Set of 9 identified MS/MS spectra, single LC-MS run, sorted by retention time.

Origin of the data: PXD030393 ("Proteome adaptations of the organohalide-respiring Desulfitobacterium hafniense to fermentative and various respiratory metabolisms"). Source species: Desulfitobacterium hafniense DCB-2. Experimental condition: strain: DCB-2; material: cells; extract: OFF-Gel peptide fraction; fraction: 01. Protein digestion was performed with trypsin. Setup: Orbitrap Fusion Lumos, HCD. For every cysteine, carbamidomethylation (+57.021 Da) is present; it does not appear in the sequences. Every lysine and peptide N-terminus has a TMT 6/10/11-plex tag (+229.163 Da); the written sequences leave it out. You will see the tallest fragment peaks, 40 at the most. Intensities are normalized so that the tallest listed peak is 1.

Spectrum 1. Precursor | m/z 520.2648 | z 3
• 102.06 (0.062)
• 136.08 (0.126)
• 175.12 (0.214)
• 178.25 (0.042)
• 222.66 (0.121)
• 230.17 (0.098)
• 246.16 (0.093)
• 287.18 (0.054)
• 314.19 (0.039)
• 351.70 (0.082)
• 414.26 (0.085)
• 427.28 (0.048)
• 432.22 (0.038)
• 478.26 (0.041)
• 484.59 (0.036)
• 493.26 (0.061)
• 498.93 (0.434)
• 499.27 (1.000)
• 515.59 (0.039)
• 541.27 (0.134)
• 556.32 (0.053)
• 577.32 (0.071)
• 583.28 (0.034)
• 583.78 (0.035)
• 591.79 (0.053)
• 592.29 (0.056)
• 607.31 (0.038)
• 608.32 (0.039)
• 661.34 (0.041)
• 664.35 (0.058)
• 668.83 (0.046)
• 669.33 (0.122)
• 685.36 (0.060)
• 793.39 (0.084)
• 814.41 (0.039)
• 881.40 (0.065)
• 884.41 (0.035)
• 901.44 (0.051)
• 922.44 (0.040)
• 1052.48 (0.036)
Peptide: M(ox)TYSEEEIRR
Match probability: 0.99
Alternatives: none in contention
Modified residues: oxidation on M1
Monoisotopic mass: 1557.7660 Da
Mass error: +4.2 ppm
Species: Desulfitobacterium hafniense
Measured neutral mass: 1557.773 Da
What each peak is:
175.12 y1
222.66 y3^2+
287.18 y4^2+
351.70 y5^2+
541.27 y8^2+
591.79 y9^2+
478.26 b2
314.19 y2-NH3
427.28 y3-NH3
556.32 y4-NH3
685.36 y5-NH3
814.41 y6-NH3
901.44 y7-NH3
583.28 y9-NH3^2+
414.26 b2-CH4SO
577.32 b3-CH4SO
664.35 b4-CH4SO
793.39 b5-CH4SO
922.44 b6-CH4SO
498.93 parent-CH4SO^3+
102.06 immonium E
136.08 immonium Y
230.17 whole tag
583.78 y9-NH3^2+ iso1
592.29 y9^2+ iso1

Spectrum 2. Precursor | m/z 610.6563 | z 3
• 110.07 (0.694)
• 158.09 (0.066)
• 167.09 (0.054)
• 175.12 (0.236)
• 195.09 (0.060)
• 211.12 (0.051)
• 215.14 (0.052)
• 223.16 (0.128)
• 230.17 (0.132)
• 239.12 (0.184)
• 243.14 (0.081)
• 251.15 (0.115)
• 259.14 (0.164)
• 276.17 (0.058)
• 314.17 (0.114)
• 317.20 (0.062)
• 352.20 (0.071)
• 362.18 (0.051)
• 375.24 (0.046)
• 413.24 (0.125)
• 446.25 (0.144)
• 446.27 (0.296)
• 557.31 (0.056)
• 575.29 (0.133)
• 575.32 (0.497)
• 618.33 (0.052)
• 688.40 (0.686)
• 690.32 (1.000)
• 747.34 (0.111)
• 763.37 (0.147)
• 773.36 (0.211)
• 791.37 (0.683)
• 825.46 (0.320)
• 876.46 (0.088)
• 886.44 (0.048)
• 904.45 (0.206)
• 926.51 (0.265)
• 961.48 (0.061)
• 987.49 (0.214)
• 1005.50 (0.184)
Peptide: SEEDTITHLEAVTR
Match probability: 0.99
Alternatives: none in contention
Modified residues: only the fixed ones
Monoisotopic mass: 1828.9370 Da
Mass error: +5.5 ppm
Species: Desulfitobacterium hafniense
Measured neutral mass: 1828.947 Da
What each peak is:
175.12 y1
276.17 y2
375.24 y3
446.27 y4
575.32 y5
688.40 y6
825.46 y7
413.24 y7^2+
926.51 y8
317.20 b1
446.25 b2
575.29 b3
690.32 b4
791.37 b5
904.45 b6
1005.50 b7
158.09 y1-NH3
259.14 y2-NH3
557.31 y5-H2O
773.36 b5-H2O
886.44 b6-H2O
987.49 b7-H2O
763.37 a5
876.46 a6
211.12 int. TH-CO
215.14 int. TI
223.16 int. HL-CO
239.12 int. TH
243.14 int. LE
251.15 int. HL
314.17 int. LEA
352.20 int. ITH
110.07 immonium H
230.17 whole tag

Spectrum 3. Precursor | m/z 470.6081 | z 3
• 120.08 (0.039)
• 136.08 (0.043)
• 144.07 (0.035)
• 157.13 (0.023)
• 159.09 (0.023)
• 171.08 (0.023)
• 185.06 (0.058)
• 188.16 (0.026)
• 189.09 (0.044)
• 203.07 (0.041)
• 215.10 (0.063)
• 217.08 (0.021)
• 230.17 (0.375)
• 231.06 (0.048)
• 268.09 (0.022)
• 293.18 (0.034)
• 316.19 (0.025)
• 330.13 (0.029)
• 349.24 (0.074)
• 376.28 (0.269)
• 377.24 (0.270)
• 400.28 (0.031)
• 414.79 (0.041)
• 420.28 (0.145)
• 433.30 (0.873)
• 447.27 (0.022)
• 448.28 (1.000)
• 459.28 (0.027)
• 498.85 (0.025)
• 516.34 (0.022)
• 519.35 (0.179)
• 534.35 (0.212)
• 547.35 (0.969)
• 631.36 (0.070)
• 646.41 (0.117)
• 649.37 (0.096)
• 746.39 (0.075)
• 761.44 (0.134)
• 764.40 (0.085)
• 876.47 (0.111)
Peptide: FAVVDDTGK
Match probability: 0.99
Alternatives: none in contention
Modified residues: only the fixed ones
Monoisotopic mass: 1408.7968 Da
Mass error: +4.0 ppm
Species: Desulfitobacterium hafniense
Measured neutral mass: 1408.802 Da
What each peak is:
376.28 y1
433.30 y2
534.35 y3
649.37 y4
764.40 y5
377.24 b1
448.28 b2
547.35 b3
646.41 b4
761.44 b5
876.47 b6
516.34 y3-H2O
631.36 y4-H2O
316.19 y4-H2O^2+
746.39 y5-H2O
349.24 a1
420.28 a2
519.35 a3
189.09 int. DT-CO
203.07 int. DD-CO
215.10 int. VD
217.08 int. DT
231.06 int. DD
330.13 int. VDD
120.08 immonium F
230.17 whole tag

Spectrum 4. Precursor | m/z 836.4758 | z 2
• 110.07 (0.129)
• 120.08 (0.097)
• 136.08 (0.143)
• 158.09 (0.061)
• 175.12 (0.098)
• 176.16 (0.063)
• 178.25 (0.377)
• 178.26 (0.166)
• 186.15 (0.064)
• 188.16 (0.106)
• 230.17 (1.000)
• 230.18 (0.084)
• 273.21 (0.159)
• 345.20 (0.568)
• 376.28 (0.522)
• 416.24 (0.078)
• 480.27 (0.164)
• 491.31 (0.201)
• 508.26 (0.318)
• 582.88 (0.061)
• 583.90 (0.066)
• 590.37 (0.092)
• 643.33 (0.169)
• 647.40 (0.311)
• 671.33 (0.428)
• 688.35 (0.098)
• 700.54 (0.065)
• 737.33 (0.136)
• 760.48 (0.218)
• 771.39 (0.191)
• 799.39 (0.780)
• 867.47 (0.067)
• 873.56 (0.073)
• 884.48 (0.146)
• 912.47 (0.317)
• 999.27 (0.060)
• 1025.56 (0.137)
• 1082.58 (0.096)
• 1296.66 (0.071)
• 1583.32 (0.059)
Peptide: DYYQILGVDK
Match probability: 0.99
Alternatives: none in contention
Modified residues: only the fixed ones
Monoisotopic mass: 1670.9285 Da
Mass error: +5.1 ppm
Species: Desulfitobacterium hafniense
Measured neutral mass: 1670.937 Da
What each peak is:
376.28 y1
491.31 y2
590.37 y3
647.40 y4
760.48 y5
873.56 y6
345.20 b1
508.26 b2
671.33 b3
799.39 b4
912.47 b5
1025.56 b6
1082.58 b7
1296.66 b9
480.27 a2
643.33 a3
771.39 a4
884.48 a5
136.08 immonium Y
230.17 whole tag

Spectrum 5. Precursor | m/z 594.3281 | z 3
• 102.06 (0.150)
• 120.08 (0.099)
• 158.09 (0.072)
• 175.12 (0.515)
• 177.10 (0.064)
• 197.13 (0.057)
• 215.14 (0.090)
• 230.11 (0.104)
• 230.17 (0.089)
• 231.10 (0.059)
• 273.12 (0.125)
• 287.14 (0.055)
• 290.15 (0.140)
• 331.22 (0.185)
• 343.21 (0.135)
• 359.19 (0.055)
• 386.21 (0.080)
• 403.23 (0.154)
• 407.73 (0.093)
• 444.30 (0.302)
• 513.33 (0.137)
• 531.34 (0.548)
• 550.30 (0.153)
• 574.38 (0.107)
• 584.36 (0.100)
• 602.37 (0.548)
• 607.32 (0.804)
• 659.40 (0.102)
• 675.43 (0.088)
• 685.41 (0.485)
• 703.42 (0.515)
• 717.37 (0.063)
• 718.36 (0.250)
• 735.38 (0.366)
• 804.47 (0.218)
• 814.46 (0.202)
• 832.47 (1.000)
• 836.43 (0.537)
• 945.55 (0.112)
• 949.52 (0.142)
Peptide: TLSATELTQGFLDR
Match probability: 0.99
Alternatives: none in contention
Modified residues: only the fixed ones
Monoisotopic mass: 1779.9570 Da
Mass error: +3.1 ppm
Species: Desulfitobacterium hafniense
Measured neutral mass: 1779.962 Da
What each peak is:
175.12 y1
290.15 y2
403.23 y3
550.30 y4
607.32 y5
735.38 y6
836.43 y7
949.52 y8
331.22 b1
444.30 b2
531.34 b3
602.37 b4
703.42 b5
832.47 b6
945.55 b7
158.09 y1-NH3
273.12 y2-NH3
386.21 y3-NH3
717.37 y6-H2O
718.36 y6-NH3
359.19 y6-H2O^2+
513.33 b3-H2O
584.36 b4-H2O
685.41 b5-H2O
814.46 b6-H2O
574.38 a4
675.43 a5
804.47 a6
197.13 int. LT-H2O
215.14 int. LT
230.11 int. TQ
231.10 int. TE
287.14 int. TQG
102.06 immonium E
120.08 immonium F
230.17 whole tag

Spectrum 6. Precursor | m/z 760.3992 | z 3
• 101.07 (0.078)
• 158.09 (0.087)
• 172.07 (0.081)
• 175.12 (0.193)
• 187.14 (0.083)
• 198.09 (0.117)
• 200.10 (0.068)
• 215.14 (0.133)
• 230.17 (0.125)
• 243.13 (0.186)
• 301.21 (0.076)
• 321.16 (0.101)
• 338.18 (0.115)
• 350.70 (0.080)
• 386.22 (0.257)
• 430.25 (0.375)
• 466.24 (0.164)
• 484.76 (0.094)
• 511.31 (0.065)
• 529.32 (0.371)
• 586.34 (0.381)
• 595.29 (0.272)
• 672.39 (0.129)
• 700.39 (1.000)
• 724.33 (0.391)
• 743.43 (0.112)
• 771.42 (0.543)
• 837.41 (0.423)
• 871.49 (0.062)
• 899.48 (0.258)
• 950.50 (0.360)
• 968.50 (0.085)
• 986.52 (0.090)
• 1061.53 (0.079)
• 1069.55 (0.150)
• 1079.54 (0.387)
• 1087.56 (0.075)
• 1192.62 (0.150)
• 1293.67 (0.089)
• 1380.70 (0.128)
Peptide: AEVGNAQSTLELLEEQYR
Match probability: 0.99
Alternatives: none in contention
Modified residues: only the fixed ones
Monoisotopic mass: 2278.1644 Da
Mass error: +5.0 ppm
Species: Desulfitobacterium hafniense
Measured neutral mass: 2278.176 Da
What each peak is:
175.12 y1
338.18 y2
466.24 y3
595.29 y4
724.33 y5
837.41 y6
950.50 y7
1079.54 y8
1192.62 y9
1293.67 y10
1380.70 y11
301.21 b1
430.25 b2
529.32 b3
586.34 b4
700.39 b5
771.42 b6
899.48 b7
986.52 b8
1087.56 b9
158.09 y1-NH3
321.16 y2-NH3
1061.53 y8-H2O
511.31 b3-H2O
968.50 b8-H2O
1069.55 b9-H2O
672.39 a5
743.43 a6
871.49 a7
172.07 int. GN
187.14 int. TL-CO
200.10 int. AQ
215.14 int. TL
243.13 int. LE
101.07 immonium Q
230.17 whole tag

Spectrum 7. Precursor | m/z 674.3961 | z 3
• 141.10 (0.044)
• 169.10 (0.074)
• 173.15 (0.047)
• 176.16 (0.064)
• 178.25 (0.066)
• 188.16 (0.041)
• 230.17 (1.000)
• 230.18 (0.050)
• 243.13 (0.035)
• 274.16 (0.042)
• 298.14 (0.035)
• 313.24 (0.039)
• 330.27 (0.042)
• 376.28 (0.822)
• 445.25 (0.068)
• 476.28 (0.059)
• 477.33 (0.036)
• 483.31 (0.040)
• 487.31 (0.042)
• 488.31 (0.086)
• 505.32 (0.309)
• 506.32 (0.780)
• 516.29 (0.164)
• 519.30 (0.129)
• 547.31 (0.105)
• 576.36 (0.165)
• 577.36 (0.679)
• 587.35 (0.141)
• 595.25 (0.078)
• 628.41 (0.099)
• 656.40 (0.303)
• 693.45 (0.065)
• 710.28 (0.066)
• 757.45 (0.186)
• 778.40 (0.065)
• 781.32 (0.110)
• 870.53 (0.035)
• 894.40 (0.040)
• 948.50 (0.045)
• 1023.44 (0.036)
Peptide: EFGSQVAILVDGVTK
Match probability: 0.90
Alternatives: none in contention
Modified residues: only the fixed ones
Monoisotopic mass: 2020.1610 Da
Mass error: +2.7 ppm
Species: Desulfitobacterium hafniense
Measured neutral mass: 2020.166 Da
What each peak is:
376.28 y1
477.33 y2
778.40 b5
948.50 b7
230.17 whole tag

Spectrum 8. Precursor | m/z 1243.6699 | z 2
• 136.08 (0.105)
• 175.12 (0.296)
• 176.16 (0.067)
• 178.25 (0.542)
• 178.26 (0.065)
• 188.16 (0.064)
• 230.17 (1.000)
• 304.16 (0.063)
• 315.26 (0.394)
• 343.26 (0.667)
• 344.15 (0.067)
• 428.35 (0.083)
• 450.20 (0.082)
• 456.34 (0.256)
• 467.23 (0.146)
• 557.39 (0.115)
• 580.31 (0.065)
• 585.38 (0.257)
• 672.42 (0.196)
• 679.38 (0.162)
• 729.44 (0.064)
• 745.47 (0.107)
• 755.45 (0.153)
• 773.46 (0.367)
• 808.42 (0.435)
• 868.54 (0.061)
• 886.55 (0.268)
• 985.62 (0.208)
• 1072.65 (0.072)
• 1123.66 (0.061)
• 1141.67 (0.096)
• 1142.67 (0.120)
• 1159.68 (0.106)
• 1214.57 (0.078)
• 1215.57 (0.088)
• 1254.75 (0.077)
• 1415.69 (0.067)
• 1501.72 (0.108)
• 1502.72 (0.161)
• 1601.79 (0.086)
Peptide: LIESTLVSSIYQDEVIYER
Match probability: 0.99
Alternatives: none in contention
Modified residues: only the fixed ones
Monoisotopic mass: 2485.3155 Da
Mass error: +3.9 ppm
Species: Desulfitobacterium hafniense
Measured neutral mass: 2485.325 Da
What each peak is:
175.12 y1
304.16 y2
467.23 y3
580.31 y4
679.38 y5
808.42 y6
1214.57 y9
1501.72 y12
343.26 b1
456.34 b2
585.38 b3
672.42 b4
773.46 b5
886.55 b6
985.62 b7
1072.65 b8
1159.68 b9
450.20 y3-NH3
755.45 b5-H2O
868.54 b6-H2O
1141.67 b9-H2O
1254.75 b10-H2O
315.26 a1
428.35 a2
557.39 a3
745.47 a5
344.15 int. DEV
136.08 immonium Y
230.17 whole tag
1142.67 b9-H2O iso1
1215.57 y9 iso1
1502.72 y12 iso1

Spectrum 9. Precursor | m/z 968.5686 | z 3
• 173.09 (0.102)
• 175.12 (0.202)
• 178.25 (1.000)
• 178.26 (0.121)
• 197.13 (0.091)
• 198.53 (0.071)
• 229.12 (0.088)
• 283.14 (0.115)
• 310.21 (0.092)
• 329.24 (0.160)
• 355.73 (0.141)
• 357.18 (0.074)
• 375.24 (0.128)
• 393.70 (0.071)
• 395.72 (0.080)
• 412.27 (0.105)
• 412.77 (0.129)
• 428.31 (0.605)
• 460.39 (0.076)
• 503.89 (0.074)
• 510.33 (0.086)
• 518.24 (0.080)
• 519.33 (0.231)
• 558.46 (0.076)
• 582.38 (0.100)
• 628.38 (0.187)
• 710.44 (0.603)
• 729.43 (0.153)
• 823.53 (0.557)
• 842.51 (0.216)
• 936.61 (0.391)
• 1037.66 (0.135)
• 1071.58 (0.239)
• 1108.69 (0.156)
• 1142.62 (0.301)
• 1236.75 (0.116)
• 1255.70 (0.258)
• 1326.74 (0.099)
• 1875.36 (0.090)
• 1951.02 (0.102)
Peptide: VVPGQLITAQLDLALANDITGPVSIR
Match probability: 0.99
Alternatives: none in contention
Modified residues: only the fixed ones
Monoisotopic mass: 2902.6694 Da
Mass error: +5.0 ppm
Species: Desulfitobacterium hafniense
Measured neutral mass: 2902.684 Da
What each peak is:
175.12 y1
375.24 y3
628.38 y6
729.43 y7
842.51 y8
1071.58 y10
1142.62 y11
1255.70 y12
1326.74 y13
329.24 b1
428.31 b2
582.38 b4
710.44 b5
823.53 b6
936.61 b7
1037.66 b8
1108.69 b9
1236.75 b10
173.09 int. TA
197.13 int. VP
229.12 int. LD
283.14 int. PGQ
357.18 int. QLD